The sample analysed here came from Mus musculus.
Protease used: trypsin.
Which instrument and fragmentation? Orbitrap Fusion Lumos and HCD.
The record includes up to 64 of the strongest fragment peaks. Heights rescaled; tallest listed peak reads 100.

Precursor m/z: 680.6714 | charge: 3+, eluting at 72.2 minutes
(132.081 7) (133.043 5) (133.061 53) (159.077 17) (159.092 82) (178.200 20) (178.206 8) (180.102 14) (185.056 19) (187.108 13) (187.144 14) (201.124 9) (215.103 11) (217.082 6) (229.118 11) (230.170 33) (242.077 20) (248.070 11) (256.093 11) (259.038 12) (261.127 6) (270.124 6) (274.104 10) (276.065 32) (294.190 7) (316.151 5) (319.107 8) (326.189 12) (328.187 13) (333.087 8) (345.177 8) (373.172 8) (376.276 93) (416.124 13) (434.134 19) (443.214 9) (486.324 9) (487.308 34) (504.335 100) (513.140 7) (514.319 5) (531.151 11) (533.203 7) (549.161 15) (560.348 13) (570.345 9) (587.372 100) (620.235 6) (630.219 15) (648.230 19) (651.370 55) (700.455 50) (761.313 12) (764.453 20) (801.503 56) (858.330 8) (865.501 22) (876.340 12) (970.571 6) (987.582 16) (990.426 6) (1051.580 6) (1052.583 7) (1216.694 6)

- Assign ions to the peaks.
  376.28: y1, 504.34: y2, 651.37: y3, 326.19: y3 2+, 764.45: y4, 865.50: y5, 1051.58: y6, 276.07: b2, 333.09: b3, 434.13: b4, 549.16: b5, 648.23: b6, 761.31: b7, 876.34: b8, 486.32: y2-H2O, 487.31: y2-NH3, 587.37: y3-CH4SO, 294.19: y3-CH4SO 2+, 700.46: y4-CH4SO, 801.50: y5-CH4SO, 987.58: y6-CH4SO, 416.12: b4-H2O, 531.15: b5-H2O, 630.22: b6-H2O, 858.33: b8-H2O, 248.07: a2, 620.24: a6, 159.08: internal-GT, 187.11: internal-DV-CO, 201.12: internal-LD-CO, 215.10: internal-DV, 217.08: internal-TD, 229.12: internal-LD, 256.09: internal-GTD-H2O, 261.13: internal-LM(+15.99), 274.10: internal-GTD, 316.15: internal-TDV, 319.11: internal-C(+57.02)GT, 328.19: internal-DVL, 373.17: internal-GTDV, 443.21: internal-DVLD, 133.04: imm. C(cam), 159.09: imm. W, 230.17: tag ion, 1052.58: y6 isotope

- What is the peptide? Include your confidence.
  DC(+57.02)GTDVLDLWTLM(+15.99)QK(+229.16) [99%]

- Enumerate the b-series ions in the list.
  b2, b3, b4, b5, b6, b7 and b8.

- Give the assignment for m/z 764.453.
  The annotation at m/z 764.453 is y4, which stands for the last 4 residues (LMQK), charge 1+.

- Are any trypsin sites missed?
  No, none.

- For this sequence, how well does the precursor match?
  Theoretical m/z = 680.6708, thus error = +0.8 ppm.